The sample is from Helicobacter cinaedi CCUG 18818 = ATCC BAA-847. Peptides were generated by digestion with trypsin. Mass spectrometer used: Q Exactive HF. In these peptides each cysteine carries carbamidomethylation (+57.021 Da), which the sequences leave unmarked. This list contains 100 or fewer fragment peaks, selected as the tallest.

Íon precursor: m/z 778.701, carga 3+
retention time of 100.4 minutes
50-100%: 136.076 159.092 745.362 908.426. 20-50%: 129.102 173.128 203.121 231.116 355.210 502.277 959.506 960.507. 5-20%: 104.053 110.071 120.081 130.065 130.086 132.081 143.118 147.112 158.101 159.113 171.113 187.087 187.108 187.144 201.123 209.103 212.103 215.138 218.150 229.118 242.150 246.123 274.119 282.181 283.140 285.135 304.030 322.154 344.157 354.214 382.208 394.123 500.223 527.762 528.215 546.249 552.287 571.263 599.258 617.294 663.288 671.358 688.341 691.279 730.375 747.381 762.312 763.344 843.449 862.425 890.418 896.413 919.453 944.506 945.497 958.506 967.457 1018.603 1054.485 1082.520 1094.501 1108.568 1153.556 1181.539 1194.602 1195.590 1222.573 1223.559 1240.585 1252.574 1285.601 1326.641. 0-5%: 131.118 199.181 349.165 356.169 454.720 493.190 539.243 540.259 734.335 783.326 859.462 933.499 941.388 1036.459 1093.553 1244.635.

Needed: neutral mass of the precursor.
Using (m/z − 1.00728) × 3, the mass is 2333.081 Da.

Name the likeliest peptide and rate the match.
1. VSLGDKFDGYASWYGADFHAK [secure, 99%]

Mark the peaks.
  110.071 immonium H
  120.081 immonium F
  129.102 y(1)-H2O
  130.086 y(1)-NH3
  136.076 immonium Y
  143.118 int LG-CO
  147.112 y(1)
  159.092 immonium W
  159.113 a(2)
  171.113 int LG
  187.108 b(2)
  201.123 y(2)-NH3
  209.103 int HA
  218.150 y(2)
  246.123 int SW-CO
  274.119 int SW
  282.181 b(3)-H2O
  285.135 int FH
  355.210 y(3)
  356.169 int FHA
  454.720 y(8)^2
  502.277 y(4)
  539.243 y(9)-NH3^2
  688.341 y(6)
  730.375 b(7)-NH3
  745.362 y(7)
  862.425 b(8)
  890.418 y(8)-H2O
  908.426 y(8)
  919.453 b(9)
  1082.520 b(10)
  1094.501 y(9)
  1153.556 b(11)
  1181.539 y(10)
  1222.573 b(12)-H2O
  1223.559 b(12)-NH3
  1240.585 b(12)
  1252.574 y(11)

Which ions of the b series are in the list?
b2, b8, b9, b10, b11 and b12.

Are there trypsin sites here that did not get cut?
The enzyme failed to cut after K6, giving a count of 1.